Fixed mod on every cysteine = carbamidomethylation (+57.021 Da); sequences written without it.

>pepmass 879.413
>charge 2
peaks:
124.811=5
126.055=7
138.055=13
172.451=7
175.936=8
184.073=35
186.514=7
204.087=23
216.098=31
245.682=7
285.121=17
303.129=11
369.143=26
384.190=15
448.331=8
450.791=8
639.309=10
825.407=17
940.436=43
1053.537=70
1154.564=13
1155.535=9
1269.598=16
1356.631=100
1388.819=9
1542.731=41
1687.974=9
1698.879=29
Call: SQSVSDTLDSVSDYVR [high]
Intensity explained: 65% | Bond coverage: 9 of 15 | Neutral mass: 1756.811 Da
Peak annotations: {"b2": 216.098, "b3-H2O": 285.121, "b3": 303.129, "b4-H2O": 384.190, "y5": 639.309, "y7": 825.407, "y8": 940.436, "y9": 1053.537, "y10": 1154.564, "y11": 1269.598, "y12": 1356.631, "y14": 1542.731}

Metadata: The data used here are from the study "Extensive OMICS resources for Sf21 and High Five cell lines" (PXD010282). Species listed for the study: Spodoptera frugiperda and Trichoplusia ni. Sample details: strain: High Five; material: cells; extract: tryptic peptides, high pH reversed-phase prefractionated; method: MaxQuant Andromeda peak list, HCD FTMS. Enzymatic digestion was performed using trypsin. Multiply charged fragments may be listed at their singly charged m/z, since the data were charge-deconvoluted.